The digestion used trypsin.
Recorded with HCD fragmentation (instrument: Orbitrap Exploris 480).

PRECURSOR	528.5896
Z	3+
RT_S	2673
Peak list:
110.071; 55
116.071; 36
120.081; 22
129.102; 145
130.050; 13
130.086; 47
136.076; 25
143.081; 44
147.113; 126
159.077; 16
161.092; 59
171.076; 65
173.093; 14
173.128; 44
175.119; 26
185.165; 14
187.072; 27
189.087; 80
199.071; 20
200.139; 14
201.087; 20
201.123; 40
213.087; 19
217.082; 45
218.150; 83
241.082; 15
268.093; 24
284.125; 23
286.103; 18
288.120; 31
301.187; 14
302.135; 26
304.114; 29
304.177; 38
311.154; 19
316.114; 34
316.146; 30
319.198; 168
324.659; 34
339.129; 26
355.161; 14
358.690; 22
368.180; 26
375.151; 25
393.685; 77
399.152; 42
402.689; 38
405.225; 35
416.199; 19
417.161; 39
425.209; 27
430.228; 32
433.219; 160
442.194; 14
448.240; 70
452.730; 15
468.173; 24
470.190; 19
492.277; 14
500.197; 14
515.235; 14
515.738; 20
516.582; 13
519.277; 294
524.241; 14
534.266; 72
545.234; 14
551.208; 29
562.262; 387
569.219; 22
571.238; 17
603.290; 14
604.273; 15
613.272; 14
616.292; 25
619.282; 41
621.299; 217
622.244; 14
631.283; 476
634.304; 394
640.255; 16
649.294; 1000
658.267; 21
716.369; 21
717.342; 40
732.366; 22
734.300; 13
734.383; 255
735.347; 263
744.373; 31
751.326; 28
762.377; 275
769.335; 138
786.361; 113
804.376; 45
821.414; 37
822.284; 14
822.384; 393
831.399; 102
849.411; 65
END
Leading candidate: RFEESLSTDAETAK [almost certain]
Modifications: none
Formula: C66H106N18O27
Calculated mass: 1582.7475 Da
Backbone bonds with an ion: 12 of 13
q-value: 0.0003
Measured neutral mass: 1582.747 Da
Peak identities:
| m/z | ion |
|---|---|
| 120.081 | Imm-F |
| 129.102 | y1-H2O |
| 130.086 | y1-NH3 |
| 147.113 | y1 |
| 159.077 | DA-CO internal |
| 161.092 | ST-CO internal |
| 171.076 | ST-H2O internal |
| 173.093 | TA internal |
| 187.072 | DA internal |
| 189.087 | ST internal |
| 199.071 | ES-H2O internal |
| 200.139 | y2-H2O |
| 201.087 | AE internal |
| 201.123 | y2-NH3 |
| 217.082 | ES internal |
| 218.150 | y2 |
| 284.125 | AET-H2O internal |
| 286.103 | STD-H2O internal |
| 288.120 | TDA internal |
| 301.187 | y3-H2O |
| 302.135 | AET internal |
| 304.114 | STD internal |
| 304.177 | b2 |
| 316.114 | DAE internal |
| 316.146 | b5-H2O^2 |
| 319.198 | y3 |
| 368.180 | y7^2 |
| 375.151 | STDA internal |
| 402.689 | y8-H2O^2 |
| 405.225 | a3 |
| 417.161 | TDAE internal |
| 425.209 | b7^2 |
| 430.228 | y4-H2O |
| 433.219 | b3 |
| 448.240 | y4 |
| 519.277 | y5 |
| 524.241 | b9-H2O^2 |
| 534.266 | a4 |
| 545.234 | b4-NH3 |
| 562.262 | b4 |
| 616.292 | y6-H2O |
| 621.299 | a5 |
| 631.283 | b5-H2O |
| 634.304 | y6 |
| 649.294 | b5 |
| 717.342 | y7-H2O |
| 734.383 | a6 |
| 735.347 | y7 |
| 744.373 | b6-H2O |
| 762.377 | b6 |
| 804.376 | y8-H2O |
| 821.414 | a7 |
| 822.384 | y8 |
| 831.399 | b7-H2O |
| 849.411 | b7 |